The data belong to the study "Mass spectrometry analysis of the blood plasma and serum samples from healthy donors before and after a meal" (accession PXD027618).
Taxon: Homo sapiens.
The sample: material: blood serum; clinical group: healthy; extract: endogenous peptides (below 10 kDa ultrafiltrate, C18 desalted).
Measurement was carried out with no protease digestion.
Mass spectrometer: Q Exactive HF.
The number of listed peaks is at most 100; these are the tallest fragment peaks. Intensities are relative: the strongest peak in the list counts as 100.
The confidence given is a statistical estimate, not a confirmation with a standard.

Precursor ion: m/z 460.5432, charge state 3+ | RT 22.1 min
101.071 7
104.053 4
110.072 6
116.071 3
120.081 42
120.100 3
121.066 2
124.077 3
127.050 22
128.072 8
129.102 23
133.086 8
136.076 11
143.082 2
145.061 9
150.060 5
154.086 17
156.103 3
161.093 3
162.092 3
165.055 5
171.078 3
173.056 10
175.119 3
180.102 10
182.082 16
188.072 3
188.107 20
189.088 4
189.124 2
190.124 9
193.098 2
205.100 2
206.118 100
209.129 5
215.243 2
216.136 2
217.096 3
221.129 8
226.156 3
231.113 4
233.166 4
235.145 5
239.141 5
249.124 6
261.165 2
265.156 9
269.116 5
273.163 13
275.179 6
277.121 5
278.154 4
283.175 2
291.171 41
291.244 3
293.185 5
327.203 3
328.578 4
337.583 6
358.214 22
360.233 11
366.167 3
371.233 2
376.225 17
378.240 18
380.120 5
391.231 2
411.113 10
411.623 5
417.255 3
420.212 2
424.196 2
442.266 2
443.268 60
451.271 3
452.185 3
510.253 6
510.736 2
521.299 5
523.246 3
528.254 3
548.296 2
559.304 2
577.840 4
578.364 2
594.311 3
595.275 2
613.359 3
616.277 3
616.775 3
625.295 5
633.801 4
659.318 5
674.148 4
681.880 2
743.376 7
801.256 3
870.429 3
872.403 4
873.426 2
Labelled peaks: 104.053 imm(M), 120.081 imm(F), 136.076 imm(Y), 145.061 a2, 150.060 y1, 173.056 b2, 278.154 y2, 424.196 y3-NH3, 510.253 y8 2+, 528.254 y4, 595.275 y10-H2O 2+, 743.376 y6, 872.403 y7
Plausible peptides:
* GDSTFESKSYKM (90%)
Mods: none | Matched intensity: 14% | Bonds covered: 7 of 11 | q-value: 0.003 | From protein: Fibrinogen alpha chain (FGA, P02671) | Residues: 592-603 | Neutral mass: 1378.608 Da